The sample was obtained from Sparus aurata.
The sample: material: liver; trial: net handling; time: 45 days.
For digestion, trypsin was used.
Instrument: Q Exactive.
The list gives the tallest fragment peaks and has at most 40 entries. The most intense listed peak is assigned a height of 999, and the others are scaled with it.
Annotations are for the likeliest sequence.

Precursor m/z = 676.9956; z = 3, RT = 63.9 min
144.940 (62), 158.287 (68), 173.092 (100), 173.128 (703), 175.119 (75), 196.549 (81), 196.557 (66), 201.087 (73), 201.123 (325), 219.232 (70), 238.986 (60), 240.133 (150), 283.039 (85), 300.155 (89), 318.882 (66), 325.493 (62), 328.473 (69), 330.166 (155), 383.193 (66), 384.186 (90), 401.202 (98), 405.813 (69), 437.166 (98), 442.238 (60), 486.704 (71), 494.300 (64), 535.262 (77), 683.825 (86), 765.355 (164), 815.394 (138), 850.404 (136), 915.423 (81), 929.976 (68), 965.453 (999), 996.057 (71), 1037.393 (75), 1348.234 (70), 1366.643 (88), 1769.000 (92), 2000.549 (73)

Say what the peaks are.
- y1, 175.12
- y5, 535.26
- y9, 965.45
- y13, 1366.64
- y13 2+, 683.83
- y14 2+, 765.36
- y16 2+, 850.40
- b2, 201.12
- b3, 330.17
- b4, 401.20
- b4-H2O, 383.19
- a2, 173.13
- int(EA-CO), 173.09
- int(EA), 201.09
- int(EAV), 300.16
- int(YGSE), 437.17

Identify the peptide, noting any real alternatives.
SLEAVYGSEKPTMTSAAMR (confidence 0.99)

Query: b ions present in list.
b2, b3 and b4.

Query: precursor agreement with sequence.
m/z calculated: 676.9958. Resulting error: -0.3 ppm.